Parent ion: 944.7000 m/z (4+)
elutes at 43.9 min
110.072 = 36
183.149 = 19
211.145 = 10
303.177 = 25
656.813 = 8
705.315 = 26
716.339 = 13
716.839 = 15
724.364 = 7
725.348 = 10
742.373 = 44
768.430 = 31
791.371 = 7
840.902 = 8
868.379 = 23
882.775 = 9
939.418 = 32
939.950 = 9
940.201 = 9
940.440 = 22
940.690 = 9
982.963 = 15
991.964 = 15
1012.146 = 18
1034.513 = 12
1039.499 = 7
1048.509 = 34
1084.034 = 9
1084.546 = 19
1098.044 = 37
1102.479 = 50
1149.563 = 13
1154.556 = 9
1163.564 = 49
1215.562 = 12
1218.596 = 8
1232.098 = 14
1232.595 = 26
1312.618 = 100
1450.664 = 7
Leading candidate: ELERVDSGYRSAMSVQSSLVMHPIYAYGSEEQR via the M+1 peak - good
Modified residues: none
Chemical formula: C161H252N46O55S2
Calculated mass: 3773.7778 Da
Cleavages seen: 14 of 32
Protein match: Glutaryl-CoA dehydrogenase, mitochondrial (GCDH, Q92947)
Position in protein: 129-161
Precursor neutral mass: 3774.771 Da (M+1 peak)
Stretches of unproven order: E1-D6, S7-S14, Q16-S18, G28-E31, Q32-R33
Interpreted peaks: y11 at 1312.618; y9 at 1102.479; b21^2+ at 1163.564; b6 at 742.373; b20^2+ at 1098.044; H immonium at 110.072; b19^2+ at 1048.509; y8 at 939.418; b22^2+ 13C at 1232.595; y6 at 705.315; y2 at 303.177; y7 at 868.379; int(PI-CO) at 183.149; y12-H2O^2+ 13C at 716.839; b18^2+ at 991.964; b18-H2O^2+ at 982.963; b22^2+ at 1232.098; y12-H2O^2+ at 716.339; y10 at 1215.562; int(PI) at 211.145; y12^2+ at 725.348; p-H2O^4+ at 939.950; p-NH3^4+ at 940.201; b21-H2O^2+ at 1154.556; b15^2+ at 840.902; y11^2+ at 656.813; b19-H2O^2+ at 1039.499; b14^2+ at 791.371; b6-H2O at 724.364

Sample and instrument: The analysed material came from Homo sapiens. The digest was prepared with trypsin. Fragmentation: HCD.